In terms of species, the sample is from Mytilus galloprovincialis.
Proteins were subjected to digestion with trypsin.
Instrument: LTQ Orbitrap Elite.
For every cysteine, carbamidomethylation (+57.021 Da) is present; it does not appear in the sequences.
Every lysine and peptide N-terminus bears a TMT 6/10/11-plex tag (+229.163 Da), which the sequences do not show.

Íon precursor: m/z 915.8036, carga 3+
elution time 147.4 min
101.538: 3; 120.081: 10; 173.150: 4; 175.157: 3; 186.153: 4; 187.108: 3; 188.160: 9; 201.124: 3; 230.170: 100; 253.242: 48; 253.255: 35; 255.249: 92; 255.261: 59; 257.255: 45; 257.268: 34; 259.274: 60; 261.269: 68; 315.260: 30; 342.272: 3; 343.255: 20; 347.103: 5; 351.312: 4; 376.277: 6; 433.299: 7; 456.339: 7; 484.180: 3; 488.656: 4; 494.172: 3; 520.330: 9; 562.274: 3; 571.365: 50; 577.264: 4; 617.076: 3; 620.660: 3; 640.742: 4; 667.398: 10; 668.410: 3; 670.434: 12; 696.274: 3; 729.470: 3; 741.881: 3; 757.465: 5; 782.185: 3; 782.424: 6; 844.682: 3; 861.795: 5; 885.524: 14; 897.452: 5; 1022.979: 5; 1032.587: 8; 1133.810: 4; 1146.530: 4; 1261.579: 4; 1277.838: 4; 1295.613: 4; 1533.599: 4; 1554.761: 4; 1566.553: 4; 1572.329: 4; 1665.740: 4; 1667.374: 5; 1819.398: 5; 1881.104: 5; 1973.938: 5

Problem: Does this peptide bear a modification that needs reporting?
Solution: Negative.

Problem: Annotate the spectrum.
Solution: {"y1+": 376.277, "y2+": 433.299, "y3+": 520.330, "y4+": 667.398, "y5+": 782.424, "y6+": 897.452, "b1+": 343.255, "b2+": 456.339, "b3+": 571.365, "b4+": 670.434, "b5+": 757.465, "b6+": 885.524, "b7+": 1032.587, "a1+": 315.260, "a5+": 729.470, "internal CGE": 347.103, "internal FCGE": 494.172, "F immonium": 120.081, "intact tag": 230.170}

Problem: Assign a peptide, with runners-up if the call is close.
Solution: ILDVSQFCGEISNRDDFSGK
Match probability: 99%

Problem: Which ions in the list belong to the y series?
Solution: y1, y2, y3, y4, y5 and y6.

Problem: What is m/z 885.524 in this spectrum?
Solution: Assignment for m/z 885.524: b6+, i.e. the first 6 residues (ILDVSQ), charge 1+.

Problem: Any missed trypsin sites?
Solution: Uncut after R14; total 1.